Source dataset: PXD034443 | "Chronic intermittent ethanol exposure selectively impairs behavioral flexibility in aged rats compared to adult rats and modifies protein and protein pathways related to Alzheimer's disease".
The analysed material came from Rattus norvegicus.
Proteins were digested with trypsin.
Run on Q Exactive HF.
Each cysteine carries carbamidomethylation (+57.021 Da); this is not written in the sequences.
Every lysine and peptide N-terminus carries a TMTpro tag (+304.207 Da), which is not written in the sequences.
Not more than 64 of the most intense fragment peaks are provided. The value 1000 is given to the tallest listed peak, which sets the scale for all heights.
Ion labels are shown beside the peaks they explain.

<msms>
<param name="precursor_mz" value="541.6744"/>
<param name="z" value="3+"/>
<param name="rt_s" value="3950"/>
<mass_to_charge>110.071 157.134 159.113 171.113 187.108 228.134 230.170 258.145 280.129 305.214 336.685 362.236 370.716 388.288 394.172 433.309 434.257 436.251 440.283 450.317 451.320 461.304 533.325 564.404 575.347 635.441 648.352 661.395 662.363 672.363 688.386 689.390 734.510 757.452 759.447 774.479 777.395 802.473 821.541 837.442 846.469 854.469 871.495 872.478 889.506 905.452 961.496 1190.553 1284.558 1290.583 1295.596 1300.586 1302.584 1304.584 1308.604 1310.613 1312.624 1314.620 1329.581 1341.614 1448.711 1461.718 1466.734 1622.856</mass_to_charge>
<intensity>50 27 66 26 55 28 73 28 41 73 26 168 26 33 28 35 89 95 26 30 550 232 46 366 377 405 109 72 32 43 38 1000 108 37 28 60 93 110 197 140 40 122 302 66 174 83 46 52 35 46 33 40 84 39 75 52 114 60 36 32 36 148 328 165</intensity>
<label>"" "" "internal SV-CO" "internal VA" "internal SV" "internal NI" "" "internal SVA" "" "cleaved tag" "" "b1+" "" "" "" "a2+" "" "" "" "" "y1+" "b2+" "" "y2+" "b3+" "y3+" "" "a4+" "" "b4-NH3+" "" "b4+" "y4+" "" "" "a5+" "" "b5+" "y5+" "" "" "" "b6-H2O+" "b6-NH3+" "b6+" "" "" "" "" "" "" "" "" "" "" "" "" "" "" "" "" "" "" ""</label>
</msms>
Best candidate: GVNNISVALK (99%)
Formula: C60[13C]14H129N15[15N]4O20
Theoretical neutral mass: 1622.0012 Da
Precursor mass error: +0.1 ppm
Cleavages seen: 9 of 9
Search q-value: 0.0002
Stretches of unproven order: none